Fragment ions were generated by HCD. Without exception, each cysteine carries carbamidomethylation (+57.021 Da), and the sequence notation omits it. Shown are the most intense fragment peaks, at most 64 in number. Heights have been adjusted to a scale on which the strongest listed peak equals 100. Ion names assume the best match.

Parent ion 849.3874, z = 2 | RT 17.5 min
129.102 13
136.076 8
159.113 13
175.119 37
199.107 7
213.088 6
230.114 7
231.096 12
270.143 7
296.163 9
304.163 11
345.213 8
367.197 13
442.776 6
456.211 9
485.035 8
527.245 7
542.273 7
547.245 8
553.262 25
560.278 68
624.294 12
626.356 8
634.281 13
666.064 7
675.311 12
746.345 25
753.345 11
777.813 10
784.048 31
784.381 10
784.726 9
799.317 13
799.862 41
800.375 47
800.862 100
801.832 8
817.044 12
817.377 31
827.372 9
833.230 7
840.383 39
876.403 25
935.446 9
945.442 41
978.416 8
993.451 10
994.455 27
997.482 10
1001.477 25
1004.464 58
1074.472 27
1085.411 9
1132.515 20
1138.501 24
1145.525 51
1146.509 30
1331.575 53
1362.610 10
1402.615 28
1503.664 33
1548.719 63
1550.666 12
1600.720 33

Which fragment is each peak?
y1 +R = 175.119, y2 +E = 304.163, y4 +QQ = 560.278, y5 +D = 675.311, y6 +A = 746.345, y7 +A = 817.377, y8 +Q = 945.442, y9 +E = 1074.472, y10 +A = 1145.525, y12 +GE = 1331.575, y13 +A = 1402.615, y14 +T = 1503.664, y15 +P = 1600.720, y15^2+ = 800.862, b3 +PPT = 296.163, b4 +A = 367.197, b6 +GE = 553.262, b7 +A = 624.294, b8 +E = 753.345, b12 = 1138.501, y4-H2O = 542.273, p-H2O^2+ = 840.383, int(PT) = 199.107, int(TAG) = 230.114, int(PTA) = 270.143, int(PTAGE) = 456.211, int(PTAGEA) = 527.245

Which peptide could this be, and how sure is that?
PPTAGEAEQAADQQER
Assignment confidence: 99%